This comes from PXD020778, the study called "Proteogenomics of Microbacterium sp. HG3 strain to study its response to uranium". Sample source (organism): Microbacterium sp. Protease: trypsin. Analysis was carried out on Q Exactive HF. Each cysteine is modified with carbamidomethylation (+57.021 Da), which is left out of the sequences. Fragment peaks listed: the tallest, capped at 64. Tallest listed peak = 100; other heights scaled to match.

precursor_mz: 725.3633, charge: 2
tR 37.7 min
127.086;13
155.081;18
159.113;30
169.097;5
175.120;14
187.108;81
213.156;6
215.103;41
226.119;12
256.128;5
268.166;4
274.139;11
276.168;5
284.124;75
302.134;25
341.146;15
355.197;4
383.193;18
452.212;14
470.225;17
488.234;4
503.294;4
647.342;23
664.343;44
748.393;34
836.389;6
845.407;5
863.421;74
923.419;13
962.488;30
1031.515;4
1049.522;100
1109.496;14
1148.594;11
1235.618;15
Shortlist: {"DVSVSVDTGSGAVTR": 0.99}
Modifications: none; Formula: C58H100N18O25; Calculated monoisotopic mass: 1448.7107 Da; Mass error: +0.9 ppm; Matched intensity: 74%; Stretches of unproven order: D1-V2, G9-S10, G11-V13
Assigned peaks: y1 (175.120), y2 (276.168), y5 (503.294), y7 (647.342), y8 (748.393), y9 (863.421), y10 (962.488), y11 (1049.522), y12 (1148.594), y13 (1235.618), b2 (215.103), b3 (302.134), b5 (488.234), y9-H2O (845.407), y11-H2O (1031.515), b3-H2O (284.124), b4-H2O (383.193), b5-H2O (470.225), a2 (187.108), a3 (274.139)
Looks chimeric with: GPADWSGDPQYTR, charge 2, m/z 725.32; its peaks: b2 (155.081), b3 (226.119), b4 (341.146), y5 (664.343), y7 (836.389), y8 (923.419), y9 (1109.496)